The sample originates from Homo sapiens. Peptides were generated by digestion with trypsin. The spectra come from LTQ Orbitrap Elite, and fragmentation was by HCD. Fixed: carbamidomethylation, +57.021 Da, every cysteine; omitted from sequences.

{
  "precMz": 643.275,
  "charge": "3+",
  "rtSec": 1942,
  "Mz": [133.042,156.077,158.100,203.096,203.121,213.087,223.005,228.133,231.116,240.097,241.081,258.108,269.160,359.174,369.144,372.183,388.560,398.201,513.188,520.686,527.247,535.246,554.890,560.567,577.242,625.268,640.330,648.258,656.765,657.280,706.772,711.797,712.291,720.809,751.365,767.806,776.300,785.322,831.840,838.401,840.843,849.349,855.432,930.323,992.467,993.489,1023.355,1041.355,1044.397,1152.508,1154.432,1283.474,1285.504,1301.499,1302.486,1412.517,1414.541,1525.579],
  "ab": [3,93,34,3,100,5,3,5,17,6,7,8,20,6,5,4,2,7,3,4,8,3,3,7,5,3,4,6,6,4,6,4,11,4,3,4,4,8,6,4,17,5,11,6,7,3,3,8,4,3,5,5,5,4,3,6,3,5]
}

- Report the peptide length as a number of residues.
  Residues: 15.

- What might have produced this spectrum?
  MVQEQCCHSQLEELH
Assignment confidence: 99%
Competing matches: none in contention

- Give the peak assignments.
  156.077 (y1), 269.160 (y2), 398.201 (y3), 527.247 (y4), 640.330 (y5), 855.432 (y7), 992.467 (y8), 1152.508 (y9), 656.765 (y10^2), 720.809 (y11^2), 785.322 (y12^2), 849.349 (y13^2), 231.116 (b2), 359.174 (b3), 776.300 (b6), 751.365 (y6-NH3), 838.401 (y7-NH3), 648.258 (y10-NH3^2), 711.797 (y11-H2O^2), 712.291 (y11-NH3^2), 840.843 (y13-NH3^2), 203.121 (a2), 228.133 (int. VQ), 240.097 (int. QE-H2O), 258.108 (int. QE), 513.188 (int. CHSQ), 133.042 (immonium C(cam))

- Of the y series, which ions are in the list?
  y1, y2, y3, y4, y5, y7, y8, y9, y10, y11, y12 and y13.

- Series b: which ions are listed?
  b2, b3 and b6.

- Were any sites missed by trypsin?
  No missed sites.

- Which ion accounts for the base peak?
  The ion a2 accounts for m/z 203.121: the first 2 residues (MV), charge 1+, minus CO.